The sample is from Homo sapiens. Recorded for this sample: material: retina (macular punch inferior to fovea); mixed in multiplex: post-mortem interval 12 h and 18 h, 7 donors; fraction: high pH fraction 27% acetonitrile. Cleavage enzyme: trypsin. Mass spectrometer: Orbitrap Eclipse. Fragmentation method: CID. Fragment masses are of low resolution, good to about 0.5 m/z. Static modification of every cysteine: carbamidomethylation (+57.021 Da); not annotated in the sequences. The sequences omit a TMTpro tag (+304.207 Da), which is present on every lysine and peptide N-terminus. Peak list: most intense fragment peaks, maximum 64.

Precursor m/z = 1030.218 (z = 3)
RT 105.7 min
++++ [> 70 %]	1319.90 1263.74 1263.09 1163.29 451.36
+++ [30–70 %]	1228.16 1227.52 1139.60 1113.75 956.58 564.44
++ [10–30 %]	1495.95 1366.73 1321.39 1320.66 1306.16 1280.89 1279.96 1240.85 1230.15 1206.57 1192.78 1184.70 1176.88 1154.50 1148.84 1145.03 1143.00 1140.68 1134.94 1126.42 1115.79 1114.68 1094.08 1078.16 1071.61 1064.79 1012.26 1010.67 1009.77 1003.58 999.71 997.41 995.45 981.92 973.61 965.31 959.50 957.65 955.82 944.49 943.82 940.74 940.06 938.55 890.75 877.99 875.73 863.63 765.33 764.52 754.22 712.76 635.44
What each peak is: 451.36: y1+ | 564.44: y2+ | 635.44: y3+ | 764.52: y4+ | 863.63: y5+ | 1192.78: y8+ | 1366.73: b9+ | 1495.95: b10+ | 1078.16: b16++ | 1113.75: b17++ | 1163.29: b18++ | 1227.52: b19++ | 1319.90: b21++ | 940.06: b14-H2O++ | 1139.60: b7+ or y18++ | 1263.09: b20++ or y20++ | 765.33: y4+ 13C
Assignment: LM[+15.9949]FVNDVNLENSSLEEAVEALK (confidence 99%)
Modified residues: oxidation on M2 | Chemical formula: C123[13C]14H224N28[15N]4O45S | Explained intensity: 44% | Backbone bonds with an ion: 9 of 21 | Protein match: Multiple PDZ domain protein (MPDZ, O75970) | Location: 751-772 | Observed mass: 3087.632 Da | Residues whose order the peaks leave open: L1-L9, N11-L14